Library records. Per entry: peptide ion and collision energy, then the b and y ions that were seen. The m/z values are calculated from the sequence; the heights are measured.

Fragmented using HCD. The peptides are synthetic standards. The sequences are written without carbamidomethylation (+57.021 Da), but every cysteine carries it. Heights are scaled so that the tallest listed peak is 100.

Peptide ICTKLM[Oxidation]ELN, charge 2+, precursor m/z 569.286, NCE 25
133.061	56	y1
246.145	10	y2
274.122	59	b2
375.170	9	b3
446.717	43	b7(2+)
503.259	63	b8(2+)
503.265	63	b4
512.744	19	y8(2+)
522.223	3	y4
616.349	6	b5
635.307	5	y5
763.384	23	b6
763.402	23	y6
864.450	100	y7
892.427	53	b7
1005.511	49	b8
1024.480	40	y8

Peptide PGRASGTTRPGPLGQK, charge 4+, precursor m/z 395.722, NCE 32
147.113	14	y1
155.081	3	b2
332.193	4	y3
346.853	13	b11(3+)
379.204	6	b12(3+)
416.898	4	b13(3+)
435.906	3	b14(3+)
442.738	7	b9(2+)
494.943	45	y15(3+)
519.776	100	b11(2+)
556.315	3	y11(2+)
624.844	11	b13(2+)
653.355	35	b14(2+)
696.404	4	y7

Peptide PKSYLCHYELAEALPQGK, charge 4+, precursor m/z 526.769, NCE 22
147.113	1	y1
204.134	2	y2
215.126	16	y4(2+)
226.155	1	b2
271.668	4	y5(2+)
307.187	2	y6(2+)
332.193	2	y3
371.708	1	y7(2+)
393.515	1	b9(3+)
407.227	1	y8(2+)
429.246	100	y4
431.210	1	b10(3+)
454.889	3	b11(3+)
497.903	8	b12(3+)
521.582	8	b13(3+)
542.330	9	y5
559.276	1	b14(3+)
589.769	6	b9(2+)
613.367	12	y6
634.314	1	b16(3+)
646.311	16	b10(2+)
653.321	1	b17(3+)
681.829	21	b11(2+)
742.409	4	y7
746.350	35	b12(2+)
781.869	71	b13(2+)
813.446	1	y8
838.411	4	b14(2+)

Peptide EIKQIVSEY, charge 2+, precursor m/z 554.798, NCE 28
182.081	100	y1
243.134	5	b2
311.124	15	y2
356.224	2	b6(2+)
371.229	6	b3
398.156	27	y3
399.740	2	b7(2+)
497.224	7	y4
499.287	9	b4
612.372	23	b5
711.440	23	b6
798.472	14	b7
866.462	27	y7
927.515	20	b8

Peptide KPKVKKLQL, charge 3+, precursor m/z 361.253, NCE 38
132.102	52	y1
226.155	100	b2
260.160	14	y2
373.245	5	y3
428.803	6	y7(2+)
453.318	23	b4
477.329	7	y8(2+)
501.340	20	y4
581.413	16	b5
629.434	25	y5
728.503	20	y6
856.598	7	y7

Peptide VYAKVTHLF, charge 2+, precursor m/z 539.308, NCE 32
166.086	19	y1
263.139	73	b2
279.170	33	y2
334.176	11	b3
372.724	11	y6(2+)
400.227	48	b7(2+)
408.242	24	y7(2+)
416.229	34	y3
456.769	10	b8(2+)
462.271	7	b4
489.774	51	y8(2+)
517.277	30	y4
561.340	9	b5
616.345	32	y5
662.387	10	b6
744.440	39	y6
799.446	64	b7
815.477	100	y7
912.530	2	b8
978.541	26	y8

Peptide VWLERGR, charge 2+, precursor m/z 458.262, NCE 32
175.119	23	y1
232.140	14	y2
286.155	68	b2
315.688	19	y5(2+)
388.242	17	y3
399.239	7	b3
408.727	100	y6(2+)
517.284	16	y4
528.282	2	b4
630.368	53	y5
684.383	6	b5
741.404	12	b6
816.448	20	y6

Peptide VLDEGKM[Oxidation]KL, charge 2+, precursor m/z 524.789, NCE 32
132.102	2	y1
213.160	37	b2
260.197	6	y2
296.678	1	y5(2+)
328.187	13	b3
361.199	7	y6(2+)
407.232	12	y3
418.713	31	y7(2+)
457.229	3	b4
459.242	2	b8(2+)
475.255	50	y8(2+)
535.327	4	y4
592.349	24	y5
642.346	3	b6
721.391	24	y6
789.381	2	b7
836.418	100	y7
917.476	2	b8
949.502	21	y8